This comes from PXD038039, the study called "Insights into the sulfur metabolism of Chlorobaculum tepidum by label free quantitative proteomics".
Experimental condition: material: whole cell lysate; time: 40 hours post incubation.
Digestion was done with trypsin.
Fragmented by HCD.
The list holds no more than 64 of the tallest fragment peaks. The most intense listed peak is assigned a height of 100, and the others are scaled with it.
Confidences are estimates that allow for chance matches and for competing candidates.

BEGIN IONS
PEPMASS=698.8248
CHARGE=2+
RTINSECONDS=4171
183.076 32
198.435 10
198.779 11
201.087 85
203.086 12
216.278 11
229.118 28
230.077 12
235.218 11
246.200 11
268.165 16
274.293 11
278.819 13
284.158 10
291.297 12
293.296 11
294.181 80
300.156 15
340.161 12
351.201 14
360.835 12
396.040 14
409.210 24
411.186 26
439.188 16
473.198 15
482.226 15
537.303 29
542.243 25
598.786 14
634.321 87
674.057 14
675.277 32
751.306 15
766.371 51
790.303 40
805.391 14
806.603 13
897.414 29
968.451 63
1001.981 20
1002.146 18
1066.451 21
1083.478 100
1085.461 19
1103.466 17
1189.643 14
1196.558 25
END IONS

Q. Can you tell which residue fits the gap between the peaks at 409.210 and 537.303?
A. The distance between the peaks is 128.093, which fits the residue mass of lysine (K), 128.095.

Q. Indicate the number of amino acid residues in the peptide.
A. The peptide has 12 residues.

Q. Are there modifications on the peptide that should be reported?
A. The answer is no.

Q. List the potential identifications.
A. EAIDAMNDKDFK, probability 99%

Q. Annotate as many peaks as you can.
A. 183.076 -> b2-H2O; 201.087 -> b2; 203.086 -> internal AM; 229.118 -> internal ID; 230.077 -> internal ND; 294.181 -> y2; 300.156 -> internal AID; 409.210 -> y3; 411.186 -> b4-H2O; 473.198 -> internal NDKD; 482.226 -> b5-H2O; 537.303 -> y4; 542.243 -> y9++; 598.786 -> y10++; 634.321 -> y5-H2O; 766.371 -> y6; 897.414 -> y7; 968.451 -> y8; 1066.451 -> y9-NH3; 1083.478 -> y9; 1085.461 -> b10-H2O; 1103.466 -> b10; 1196.558 -> y10